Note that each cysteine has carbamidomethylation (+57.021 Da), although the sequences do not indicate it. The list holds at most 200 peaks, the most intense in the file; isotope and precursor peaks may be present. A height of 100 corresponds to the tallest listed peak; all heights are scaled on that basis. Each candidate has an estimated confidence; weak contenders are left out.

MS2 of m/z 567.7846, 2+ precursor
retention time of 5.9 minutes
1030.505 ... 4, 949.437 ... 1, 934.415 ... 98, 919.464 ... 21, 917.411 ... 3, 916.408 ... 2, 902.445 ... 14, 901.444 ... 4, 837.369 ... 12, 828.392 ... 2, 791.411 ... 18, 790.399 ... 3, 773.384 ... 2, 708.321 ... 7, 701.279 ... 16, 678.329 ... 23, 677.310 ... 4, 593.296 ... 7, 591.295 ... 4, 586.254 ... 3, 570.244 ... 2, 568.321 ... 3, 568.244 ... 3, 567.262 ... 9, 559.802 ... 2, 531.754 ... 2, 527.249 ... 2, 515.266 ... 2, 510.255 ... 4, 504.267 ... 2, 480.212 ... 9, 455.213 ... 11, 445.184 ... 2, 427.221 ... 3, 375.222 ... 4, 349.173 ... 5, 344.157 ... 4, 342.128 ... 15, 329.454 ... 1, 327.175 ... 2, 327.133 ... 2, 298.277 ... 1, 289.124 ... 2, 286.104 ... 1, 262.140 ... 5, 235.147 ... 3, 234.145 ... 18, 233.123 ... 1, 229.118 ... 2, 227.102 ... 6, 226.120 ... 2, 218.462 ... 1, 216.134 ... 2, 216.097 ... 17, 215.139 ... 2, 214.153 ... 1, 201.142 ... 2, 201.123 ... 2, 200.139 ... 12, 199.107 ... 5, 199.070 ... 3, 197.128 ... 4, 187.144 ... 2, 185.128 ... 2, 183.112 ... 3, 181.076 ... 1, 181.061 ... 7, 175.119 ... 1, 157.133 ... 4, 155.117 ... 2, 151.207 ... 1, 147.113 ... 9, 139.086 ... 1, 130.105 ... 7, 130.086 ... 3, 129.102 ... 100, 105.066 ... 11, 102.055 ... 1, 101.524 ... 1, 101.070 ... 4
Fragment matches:
y1 147.113
y2 262.140
y3 375.222
y4 504.267
y5 591.295
y6 678.329
y7 791.411
y8 919.464
b2 216.097
b3 344.157
y1-H2O 129.102
y1-NH3 130.086
y8-NH3 902.445
y9-NH3 1030.505
y9-H2O^2 515.266
b2-NH3 199.070
b3-NH3 327.133
b5-NH3 527.249
imm. Q 101.070
imm. E 102.055
y1-H2O 13C 130.105
Suggested sequence: SQQLSSELDK - 0.99
Mods: none; Elemental formula: C46H79N13O20; Calculated mass: 1133.5564 Da; Precursor error: -1.6 ppm; Cleavages seen: 8 of 9; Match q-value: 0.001; Order not fixed by the main ion series: S1-Q2

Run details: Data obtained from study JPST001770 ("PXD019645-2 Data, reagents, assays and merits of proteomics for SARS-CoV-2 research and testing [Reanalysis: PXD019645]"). Digest: trypsin. Acquisition instrument: Orbitrap Fusion Lumos.